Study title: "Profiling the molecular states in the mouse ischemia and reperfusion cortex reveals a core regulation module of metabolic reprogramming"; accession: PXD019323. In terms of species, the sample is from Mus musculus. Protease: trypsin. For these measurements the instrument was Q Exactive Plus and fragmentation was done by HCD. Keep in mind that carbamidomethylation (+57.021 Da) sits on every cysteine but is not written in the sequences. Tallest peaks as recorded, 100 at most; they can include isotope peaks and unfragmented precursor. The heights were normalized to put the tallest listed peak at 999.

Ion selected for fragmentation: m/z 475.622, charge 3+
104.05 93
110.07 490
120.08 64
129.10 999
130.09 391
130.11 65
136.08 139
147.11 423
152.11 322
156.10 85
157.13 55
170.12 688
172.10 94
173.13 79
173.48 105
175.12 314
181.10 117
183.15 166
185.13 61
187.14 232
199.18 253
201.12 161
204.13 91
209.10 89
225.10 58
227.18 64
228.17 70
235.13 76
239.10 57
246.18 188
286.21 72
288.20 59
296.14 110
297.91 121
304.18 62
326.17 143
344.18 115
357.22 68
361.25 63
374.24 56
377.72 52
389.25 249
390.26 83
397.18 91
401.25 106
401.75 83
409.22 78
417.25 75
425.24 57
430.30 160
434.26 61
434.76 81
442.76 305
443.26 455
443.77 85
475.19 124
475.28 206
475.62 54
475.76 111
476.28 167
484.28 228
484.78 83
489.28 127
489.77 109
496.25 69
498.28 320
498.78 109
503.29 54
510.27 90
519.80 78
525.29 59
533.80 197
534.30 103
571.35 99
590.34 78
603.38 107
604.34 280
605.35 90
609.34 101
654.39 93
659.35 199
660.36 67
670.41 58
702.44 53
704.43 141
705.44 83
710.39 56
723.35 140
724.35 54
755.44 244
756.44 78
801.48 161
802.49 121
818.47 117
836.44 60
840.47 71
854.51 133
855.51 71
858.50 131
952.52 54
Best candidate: KVEK[hydroxyisobutyryl]VTSHAIVK
Confidence: 0.50
Alternatives: K[hydroxyisobutyryl]VEKVTSHAIVK 0.35
Protein match: Neurofilament medium polypeptide (Nefm, P08553)
Location: 831-842
Organism: Mus musculus
Peak labels, assuming the first: 129.10 (y1-H2O), 110.07 (imm. H), 147.11 (y1), 130.09 (y1-NH3), 498.28 (b8++), 755.44 (y7), 533.80 (b9++), 246.18 (y2), 430.30 (y4), 854.51 (y8), 858.50 (b7), 489.28 (b8-H2O++), 296.14 (int SHA), 489.77 (b8-NH3++), 498.78 (b8++ 13C), 534.30 (b9++ 13C), 571.35 (b4), 654.39 (y6), 397.18 (int TSHA), 409.22 (int SHAI), 756.44 (y7 13C), 590.34 (b10++), 855.51 (y8 13C), 228.17 (b2), 357.22 (b3), 130.11 (y1-H2O 13C), 670.41 (b5), 475.62 (precursor+++), 377.72 (b6-NH3++)